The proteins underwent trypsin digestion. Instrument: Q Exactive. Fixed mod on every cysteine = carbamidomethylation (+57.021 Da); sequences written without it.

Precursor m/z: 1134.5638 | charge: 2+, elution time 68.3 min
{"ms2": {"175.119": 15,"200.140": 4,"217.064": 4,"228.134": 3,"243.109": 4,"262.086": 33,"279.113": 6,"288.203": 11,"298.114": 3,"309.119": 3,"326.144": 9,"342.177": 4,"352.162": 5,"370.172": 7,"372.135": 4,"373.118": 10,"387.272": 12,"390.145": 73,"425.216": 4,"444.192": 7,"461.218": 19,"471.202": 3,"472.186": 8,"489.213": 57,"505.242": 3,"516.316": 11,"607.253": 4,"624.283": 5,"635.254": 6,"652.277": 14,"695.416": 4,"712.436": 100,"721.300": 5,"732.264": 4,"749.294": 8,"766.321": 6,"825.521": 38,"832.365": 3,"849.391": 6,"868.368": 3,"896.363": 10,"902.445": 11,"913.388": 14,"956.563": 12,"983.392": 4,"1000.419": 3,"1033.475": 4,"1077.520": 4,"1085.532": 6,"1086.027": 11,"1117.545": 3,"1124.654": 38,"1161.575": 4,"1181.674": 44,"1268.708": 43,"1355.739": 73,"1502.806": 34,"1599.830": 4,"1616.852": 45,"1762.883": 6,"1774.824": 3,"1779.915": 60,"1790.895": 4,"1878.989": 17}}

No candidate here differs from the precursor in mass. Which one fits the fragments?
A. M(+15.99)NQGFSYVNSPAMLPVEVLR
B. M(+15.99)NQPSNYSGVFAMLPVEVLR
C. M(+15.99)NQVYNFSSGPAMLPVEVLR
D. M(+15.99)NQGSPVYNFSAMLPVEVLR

C, that is, M(+15.99)NQVYNFSSGPAMLPVEVLR. b and y ions with a match: 11 for A, 10 for B, 22 for C and 10 for D.

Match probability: 0.99
Interpreted peaks:
ion	m/z
y6	712.44
y13	1355.74
b3	390.15
y16	1779.92
b4	489.21
y15	1616.85
y11	1181.67
y12	1268.71
y10	1124.65
y7	825.52
y14	1502.81
b2	262.09
a4	461.22
y17	1878.99
y1	175.12
b7	913.39
b5	652.28
y8	956.56
y3	387.27
y2	288.20
y4	516.32
b3-NH3	373.12
b7-NH3	896.36
b3-CH4SO	326.14
b6-NH3	749.29
b4-NH3	472.19
y16-NH3	1762.88
b6	766.32
b5-NH3	635.25
b7-CH4SO	849.39
a5	624.28
y15-NH3	1599.83
int(NQV)	342.18
b8-NH3	983.39
b4-CH4SO	425.22
b3-H2O	372.14
int(NQ)	243.11
int(QV-CO)	200.14
y6-NH3	695.42
int(QV)	228.13
b8	1000.42
int(NQVY)	505.24
b4-H2O	471.20